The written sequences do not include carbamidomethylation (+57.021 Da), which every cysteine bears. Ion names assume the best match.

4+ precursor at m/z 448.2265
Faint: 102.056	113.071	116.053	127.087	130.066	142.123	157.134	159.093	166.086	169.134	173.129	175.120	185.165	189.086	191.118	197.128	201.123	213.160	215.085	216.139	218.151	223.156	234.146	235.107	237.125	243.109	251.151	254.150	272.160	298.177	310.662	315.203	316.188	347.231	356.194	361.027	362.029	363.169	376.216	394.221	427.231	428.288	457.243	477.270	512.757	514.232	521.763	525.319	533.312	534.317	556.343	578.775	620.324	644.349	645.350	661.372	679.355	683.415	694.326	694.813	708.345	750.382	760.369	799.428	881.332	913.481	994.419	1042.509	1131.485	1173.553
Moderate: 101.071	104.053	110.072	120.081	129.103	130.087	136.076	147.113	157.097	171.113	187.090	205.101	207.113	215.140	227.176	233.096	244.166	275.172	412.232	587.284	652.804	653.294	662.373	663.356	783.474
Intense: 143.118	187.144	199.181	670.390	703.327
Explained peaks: y1 +K (147.113), y2 +A (218.151), y3 +G (275.172), y4 +H (412.232), y5 +I (525.319), y6 +H (662.373), y7 +H (799.428), y8 +N (913.481), y8^2+ (457.243), y9 +E (1042.509), y9^2+ (521.763), y10 +M (1173.553), y10^2+ (587.284), y11^2+ +M (652.804), y12^2+ +T (703.327), b2 +AV (171.113), b3 +T (272.160), y1-18 (129.103), y1-17 (130.087), y2-17 (201.123), y4-18 (394.221), y6-17 (645.350), y9-18^2+ (512.757), y10-17^2+ (578.775), y12-18^2+ (694.326), y12-17^2+ (694.813), b3-18 (254.150), a2 (143.118), a3 (244.166), int(TLT-18) (298.177), int(TLT) (316.188), E immonium (102.056), M immonium (104.053), H immonium (110.072)
Peptide: AVTLTMMENHHIHGAK [near certain, 99%]
Modified residues: none; Chemical formula: C76H124N24O22S2; Share of listed intensity explained: 42%; Backbone bonds with an ion: 14 of 15; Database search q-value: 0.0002; Precursor neutral mass: 1788.877 Da; Order taken from the database: A1-V2

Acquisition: Recorded for this sample: organism: Gallus gallus; fraction: high-pH fraction 7. The digesting enzyme was trypsin. The measurements used Q Exactive as the mass spectrometer and HCD for fragmentation.